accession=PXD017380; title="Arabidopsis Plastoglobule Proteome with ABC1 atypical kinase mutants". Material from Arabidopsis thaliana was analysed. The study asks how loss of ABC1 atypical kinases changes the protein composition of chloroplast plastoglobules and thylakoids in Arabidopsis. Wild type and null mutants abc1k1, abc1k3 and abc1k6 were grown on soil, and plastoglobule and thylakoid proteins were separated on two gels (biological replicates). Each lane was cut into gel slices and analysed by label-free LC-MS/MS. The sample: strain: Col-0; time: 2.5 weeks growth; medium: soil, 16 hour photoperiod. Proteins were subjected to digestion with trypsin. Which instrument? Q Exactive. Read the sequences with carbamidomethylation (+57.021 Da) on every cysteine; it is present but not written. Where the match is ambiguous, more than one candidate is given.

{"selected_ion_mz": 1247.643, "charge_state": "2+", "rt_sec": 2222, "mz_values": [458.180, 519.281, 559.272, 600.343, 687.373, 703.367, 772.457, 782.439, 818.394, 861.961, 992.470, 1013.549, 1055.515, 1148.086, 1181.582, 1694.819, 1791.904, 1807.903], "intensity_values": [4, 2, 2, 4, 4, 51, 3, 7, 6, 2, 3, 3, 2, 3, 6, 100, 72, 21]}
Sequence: SISVGDKLPDSTLSYLDPSTGDVK
Certainty: 90%
Formula: C108H176N26O41; Monoisotopic mass: 2493.2486 Da; Share of listed intensity explained: 92%; Bonds covered: 7 of 23; From protein: Peroxiredoxin-2E, chloroplastic (PRXIIE, Q949U7); Organism: Arabidopsis thaliana; Specificity: one end was not made by the enzyme; Residues whose order the peaks leave open: S1-D6, P9-L13, S14-L16, P18-S19, T20-K24
Assignments: 519.28: y5, 703.37: y7, 818.39: y8, 1181.58: y11, 1694.82: y16, 1807.90: y17, 559.27: b6, 687.37: b7, 1791.90: b17, 782.44: b8-H2O